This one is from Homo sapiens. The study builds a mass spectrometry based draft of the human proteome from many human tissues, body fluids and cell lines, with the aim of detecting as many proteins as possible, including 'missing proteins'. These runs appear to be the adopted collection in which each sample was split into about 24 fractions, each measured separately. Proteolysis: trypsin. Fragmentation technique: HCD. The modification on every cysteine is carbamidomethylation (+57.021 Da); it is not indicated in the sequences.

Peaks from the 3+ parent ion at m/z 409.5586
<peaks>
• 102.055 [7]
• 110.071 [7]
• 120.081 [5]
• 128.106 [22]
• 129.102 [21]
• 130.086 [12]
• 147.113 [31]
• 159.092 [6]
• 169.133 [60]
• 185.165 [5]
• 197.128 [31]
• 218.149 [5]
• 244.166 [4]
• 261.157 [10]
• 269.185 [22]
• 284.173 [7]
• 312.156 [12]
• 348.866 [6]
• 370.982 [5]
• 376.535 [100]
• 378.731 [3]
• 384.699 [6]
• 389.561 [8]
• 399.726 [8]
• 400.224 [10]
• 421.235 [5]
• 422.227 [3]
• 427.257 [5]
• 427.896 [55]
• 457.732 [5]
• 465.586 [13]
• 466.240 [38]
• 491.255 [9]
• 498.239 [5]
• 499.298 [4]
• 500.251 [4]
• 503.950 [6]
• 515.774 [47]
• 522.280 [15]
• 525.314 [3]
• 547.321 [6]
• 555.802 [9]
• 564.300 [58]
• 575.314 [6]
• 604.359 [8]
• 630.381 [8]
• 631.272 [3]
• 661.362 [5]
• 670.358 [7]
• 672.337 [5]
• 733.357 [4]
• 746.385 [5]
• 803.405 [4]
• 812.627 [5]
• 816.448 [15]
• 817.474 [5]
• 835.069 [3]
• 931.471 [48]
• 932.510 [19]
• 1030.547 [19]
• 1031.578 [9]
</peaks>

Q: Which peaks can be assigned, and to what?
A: 147.113: y1 +K | 261.157: y2 +N | 816.448: y6 | 931.471: y7 +D | 466.240: y7^2+ | 1030.547: y8 +V | 515.774: y8^2+ | 564.300: y9^2+ +P | 376.535: y9^3+ | 197.128: b2 +VP | 129.102: y1-H2O | 130.086: y1-NH3 | 499.298: y4-NH3 | 457.732: y7-NH3^2+ | 169.133: a2 | 312.156: int. PVD | 159.092: imm(W)

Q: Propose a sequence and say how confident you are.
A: VPVDWNRVNK
Confidence: confident, 99%